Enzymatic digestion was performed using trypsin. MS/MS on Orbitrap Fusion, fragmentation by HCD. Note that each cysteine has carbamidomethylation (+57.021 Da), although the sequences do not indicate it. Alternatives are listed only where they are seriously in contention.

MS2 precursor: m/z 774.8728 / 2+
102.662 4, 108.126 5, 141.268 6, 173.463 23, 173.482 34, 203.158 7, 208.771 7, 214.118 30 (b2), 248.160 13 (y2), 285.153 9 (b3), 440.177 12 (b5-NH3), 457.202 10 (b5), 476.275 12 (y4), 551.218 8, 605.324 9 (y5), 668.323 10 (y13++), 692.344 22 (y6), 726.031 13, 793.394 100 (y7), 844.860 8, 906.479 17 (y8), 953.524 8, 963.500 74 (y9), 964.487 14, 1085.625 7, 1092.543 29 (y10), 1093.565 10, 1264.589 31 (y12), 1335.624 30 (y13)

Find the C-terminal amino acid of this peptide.
Residue: lysine (K).

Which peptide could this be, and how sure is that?
VNAGDEGITSEDITK
Certainty: 99%
Competing matches: none in contention

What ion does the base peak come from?
The signal at m/z 793.394 is annotated y7: the last 7 residues (TSEDITK), charge 1+.

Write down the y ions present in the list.
y2, y4, y5, y6, y7, y8, y9, y10, y12 and y13.

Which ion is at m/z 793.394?
mz=793.394; ion=y7; description=the last 7 residues (TSEDITK), charge 1+